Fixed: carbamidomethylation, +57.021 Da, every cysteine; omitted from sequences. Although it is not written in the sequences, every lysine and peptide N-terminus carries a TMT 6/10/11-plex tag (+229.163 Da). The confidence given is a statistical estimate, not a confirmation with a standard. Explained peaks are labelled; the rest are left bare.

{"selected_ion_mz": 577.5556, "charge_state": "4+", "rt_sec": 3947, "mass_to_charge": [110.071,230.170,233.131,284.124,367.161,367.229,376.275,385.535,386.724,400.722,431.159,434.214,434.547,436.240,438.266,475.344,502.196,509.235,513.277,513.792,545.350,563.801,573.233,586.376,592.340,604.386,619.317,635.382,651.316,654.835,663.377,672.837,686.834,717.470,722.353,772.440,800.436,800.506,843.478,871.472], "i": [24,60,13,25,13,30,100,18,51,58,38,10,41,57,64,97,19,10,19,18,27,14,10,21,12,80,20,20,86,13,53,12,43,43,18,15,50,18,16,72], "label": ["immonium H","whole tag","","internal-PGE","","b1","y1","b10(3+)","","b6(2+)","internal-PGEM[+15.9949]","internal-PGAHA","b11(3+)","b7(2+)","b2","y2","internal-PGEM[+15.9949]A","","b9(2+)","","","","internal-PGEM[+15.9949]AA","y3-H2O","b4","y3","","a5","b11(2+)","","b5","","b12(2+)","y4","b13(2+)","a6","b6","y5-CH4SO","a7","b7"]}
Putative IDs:
1. HAPGAHAPGEM[+15.9949]AAM[+15.9949]IEVK, probability 99%
Chemical formula: C94[13C]8H165N25[15N]2O29S2 | Monoisotopic mass: 2306.1917 Da | Precursor error: +0.7 ppm | Bond coverage: 15 of 17 | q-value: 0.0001 | Measured neutral mass: 2306.193 Da

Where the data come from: Species of origin: Sus scrofa domesticus. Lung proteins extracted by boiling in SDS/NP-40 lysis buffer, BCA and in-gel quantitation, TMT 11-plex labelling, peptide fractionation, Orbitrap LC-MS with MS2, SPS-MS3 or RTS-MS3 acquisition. Digestion: trypsin. The fragmentation method was HCD, and the measurements were made on Orbitrap Fusion Lumos.